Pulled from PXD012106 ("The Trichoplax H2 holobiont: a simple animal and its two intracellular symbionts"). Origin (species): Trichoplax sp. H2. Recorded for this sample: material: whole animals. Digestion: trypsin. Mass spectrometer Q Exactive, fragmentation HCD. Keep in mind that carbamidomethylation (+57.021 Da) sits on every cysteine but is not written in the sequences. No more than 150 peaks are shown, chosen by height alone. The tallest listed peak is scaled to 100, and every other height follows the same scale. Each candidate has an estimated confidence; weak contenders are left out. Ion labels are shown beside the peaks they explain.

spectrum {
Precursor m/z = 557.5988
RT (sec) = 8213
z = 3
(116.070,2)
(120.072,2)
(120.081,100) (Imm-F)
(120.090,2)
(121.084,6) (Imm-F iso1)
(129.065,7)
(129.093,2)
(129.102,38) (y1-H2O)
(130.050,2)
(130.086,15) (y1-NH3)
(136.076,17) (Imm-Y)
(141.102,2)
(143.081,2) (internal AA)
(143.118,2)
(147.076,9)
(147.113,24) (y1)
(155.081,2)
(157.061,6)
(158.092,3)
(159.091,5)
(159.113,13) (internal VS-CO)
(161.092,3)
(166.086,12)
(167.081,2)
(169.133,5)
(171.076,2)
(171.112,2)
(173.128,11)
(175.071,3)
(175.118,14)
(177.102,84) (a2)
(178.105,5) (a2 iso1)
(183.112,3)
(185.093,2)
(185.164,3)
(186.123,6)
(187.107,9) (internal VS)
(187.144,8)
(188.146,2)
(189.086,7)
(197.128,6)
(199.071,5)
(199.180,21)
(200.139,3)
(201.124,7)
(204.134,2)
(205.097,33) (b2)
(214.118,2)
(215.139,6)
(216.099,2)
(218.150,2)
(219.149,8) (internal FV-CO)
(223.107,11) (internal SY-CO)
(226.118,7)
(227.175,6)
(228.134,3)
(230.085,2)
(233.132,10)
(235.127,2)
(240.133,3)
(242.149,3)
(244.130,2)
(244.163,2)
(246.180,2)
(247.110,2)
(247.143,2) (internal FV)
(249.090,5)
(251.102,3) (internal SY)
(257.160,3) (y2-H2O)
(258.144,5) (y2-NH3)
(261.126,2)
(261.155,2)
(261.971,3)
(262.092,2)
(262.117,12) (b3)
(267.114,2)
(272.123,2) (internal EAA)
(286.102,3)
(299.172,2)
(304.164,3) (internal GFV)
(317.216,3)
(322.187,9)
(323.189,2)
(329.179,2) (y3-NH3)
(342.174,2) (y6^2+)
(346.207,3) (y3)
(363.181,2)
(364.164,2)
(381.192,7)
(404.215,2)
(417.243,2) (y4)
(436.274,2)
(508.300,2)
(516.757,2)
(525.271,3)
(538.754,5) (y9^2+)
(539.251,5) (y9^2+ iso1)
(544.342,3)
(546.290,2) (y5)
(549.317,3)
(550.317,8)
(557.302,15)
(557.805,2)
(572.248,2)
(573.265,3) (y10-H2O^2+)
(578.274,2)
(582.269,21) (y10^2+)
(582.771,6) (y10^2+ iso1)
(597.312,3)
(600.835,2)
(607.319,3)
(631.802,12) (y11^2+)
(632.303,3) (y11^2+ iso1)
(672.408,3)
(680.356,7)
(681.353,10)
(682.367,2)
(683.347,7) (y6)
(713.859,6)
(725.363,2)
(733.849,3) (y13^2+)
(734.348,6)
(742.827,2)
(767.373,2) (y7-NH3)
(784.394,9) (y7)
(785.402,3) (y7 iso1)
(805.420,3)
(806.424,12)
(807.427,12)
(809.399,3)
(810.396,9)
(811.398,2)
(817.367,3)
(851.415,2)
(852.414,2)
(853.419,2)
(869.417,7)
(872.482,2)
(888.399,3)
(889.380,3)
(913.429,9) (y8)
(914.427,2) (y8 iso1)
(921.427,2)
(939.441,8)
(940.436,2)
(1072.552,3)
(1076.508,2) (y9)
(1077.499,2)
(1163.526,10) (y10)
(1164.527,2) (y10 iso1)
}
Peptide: GFGFVSYETHEAAQK (confident)
Matched intensity: 54%
Bonds covered: 12 of 14
Protein match: Polyadenylate-binding protein (TRIADDRAFT_27786, B3S125)
Position in protein: 241-255
Neutral mass: 1669.775 Da
Order taken from the database: G1-F2, A13-Q14